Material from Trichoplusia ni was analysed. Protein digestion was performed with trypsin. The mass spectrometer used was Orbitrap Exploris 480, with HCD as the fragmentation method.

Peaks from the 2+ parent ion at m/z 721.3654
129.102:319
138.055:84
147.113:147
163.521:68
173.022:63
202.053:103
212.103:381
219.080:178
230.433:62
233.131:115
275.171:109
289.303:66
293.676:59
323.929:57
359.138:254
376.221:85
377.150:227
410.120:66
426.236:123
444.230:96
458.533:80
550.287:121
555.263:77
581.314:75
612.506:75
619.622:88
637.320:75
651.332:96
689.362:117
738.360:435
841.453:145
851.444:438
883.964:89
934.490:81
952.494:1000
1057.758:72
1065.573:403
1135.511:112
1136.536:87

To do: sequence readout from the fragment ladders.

The neutral mass is 1440.716 Da for the 2+ precursor at m/z 721.3654.

Stepping through the y ions from the C-terminus, beginning from water plus a proton (19.018):
y1 147.113: +128.095 = K
y2 275.171: +128.058 = Q
y3 376.221: +101.050 = T
y5 550.287: +174.066 = tentatively S + S
y6 651.332: +101.045 = T
y7 738.360: +87.028 = S
y8 851.444: +113.084 = L/I
y9 952.494: +101.050 = T
y10 1065.573: +113.079 = L/I
The whole peptide (MH+) lies 376.15 above the last y ion, matching a gap of unknown composition

That gives {376.15}LTLST{174.066}TQK; these steps do not settle the rest. I and L are not distinguished.

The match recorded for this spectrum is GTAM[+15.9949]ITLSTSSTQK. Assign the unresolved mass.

- GTAM[+15.9949]: calculated 376.142, observed 376.15
- SS: calculated 174.064, observed 174.066
Whole peptide: calculated 1440.713 Da, measured 1440.716.

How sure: 0.99
Assignments: 952.494 y(9); 851.444 y(8); 738.360 y(7); 1065.573 y(10); 212.103 b(3)-H2O; 129.102 y(1)-H2O; 359.138 b(4)-H2O; 377.150 b(4); 219.080 internal-AM[+15.9949]; 147.113 y(1); 426.236 b(5)-CH4SO; 550.287 y(5); 689.362 precursor-CH4SO^2; 275.171 y(2); 651.332 y(6); 376.221 y(3); 934.490 y(9)-H2O